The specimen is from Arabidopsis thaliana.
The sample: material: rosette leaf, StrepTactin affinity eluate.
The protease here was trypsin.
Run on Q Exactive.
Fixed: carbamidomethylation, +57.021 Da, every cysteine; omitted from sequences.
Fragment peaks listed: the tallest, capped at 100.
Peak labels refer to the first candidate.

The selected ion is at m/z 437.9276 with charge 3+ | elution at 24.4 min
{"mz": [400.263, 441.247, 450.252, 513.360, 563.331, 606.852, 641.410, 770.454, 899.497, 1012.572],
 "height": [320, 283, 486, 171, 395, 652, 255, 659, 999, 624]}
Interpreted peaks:
  400.263 y3 +KPR
  641.410 y5 +QI
  770.454 y6 +E
  899.497 y7 +E
  450.252 y7²⁺
  1012.572 y8 +L
  563.331 y9²⁺ +L
  606.852 y10²⁺ +S
  441.247 y7-H2O²⁺
Sequences that fit:
- VSLLEEQIKPR - 99%
Modifications: none
Theoretical neutral mass: 1310.7558 Da
Explained intensity: 96%
Bond coverage: 7 of 10
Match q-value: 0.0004
Measured neutral mass: 1310.761 Da
Stretches of unproven order: Q7-I8, K9-R11